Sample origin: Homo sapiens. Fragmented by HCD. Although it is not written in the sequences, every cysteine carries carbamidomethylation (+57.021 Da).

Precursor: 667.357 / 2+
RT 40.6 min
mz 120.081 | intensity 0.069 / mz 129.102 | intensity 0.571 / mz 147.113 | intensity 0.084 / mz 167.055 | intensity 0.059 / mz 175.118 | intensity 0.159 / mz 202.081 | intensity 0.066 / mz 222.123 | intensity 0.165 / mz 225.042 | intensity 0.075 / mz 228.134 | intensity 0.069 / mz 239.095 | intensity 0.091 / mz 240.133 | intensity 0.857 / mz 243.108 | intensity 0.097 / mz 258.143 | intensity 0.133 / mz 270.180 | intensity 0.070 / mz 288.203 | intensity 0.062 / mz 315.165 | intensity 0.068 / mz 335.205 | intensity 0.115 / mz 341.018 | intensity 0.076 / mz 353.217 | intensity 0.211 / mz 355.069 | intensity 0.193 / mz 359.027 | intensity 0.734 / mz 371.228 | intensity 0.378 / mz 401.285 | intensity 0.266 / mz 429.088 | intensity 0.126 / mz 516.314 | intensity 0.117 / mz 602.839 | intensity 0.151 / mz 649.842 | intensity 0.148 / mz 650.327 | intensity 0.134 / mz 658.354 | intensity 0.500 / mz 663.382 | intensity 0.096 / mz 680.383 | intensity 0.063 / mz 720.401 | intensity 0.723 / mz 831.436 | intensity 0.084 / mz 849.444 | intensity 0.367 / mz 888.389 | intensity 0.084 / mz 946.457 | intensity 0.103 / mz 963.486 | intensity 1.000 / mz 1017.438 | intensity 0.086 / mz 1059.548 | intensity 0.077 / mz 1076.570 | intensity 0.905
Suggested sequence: EKINEGFDLLR
How sure: 0.99
Calculated monoisotopic mass: 1332.7038 Da
From protein: Alcohol dehydrogenase 1C (ADH1C, P00326)
Protein positions: 354-364
Species: Homo sapiens
Observed mass: 1332.699 Da
Peak labels:
175.118  y(1) +R
288.203  y(2) +L
401.285  y(3) +L
516.314  y(4) +D
663.382  y(5) +F
720.401  y(6) +G
849.444  y(7) +E
963.486  y(8) +N
1076.570  y(9) +I
602.839  y(10)²⁺ +K
258.143  b(2) +EK
371.228  b(3) +I
831.436  y(7)-H2O
946.457  y(8)-NH3
1059.548  y(9)-NH3
240.133  b(2)-H2O
353.217  b(3)-H2O
658.354  precursor-H2O²⁺
228.134  int(IN)
120.081  imm F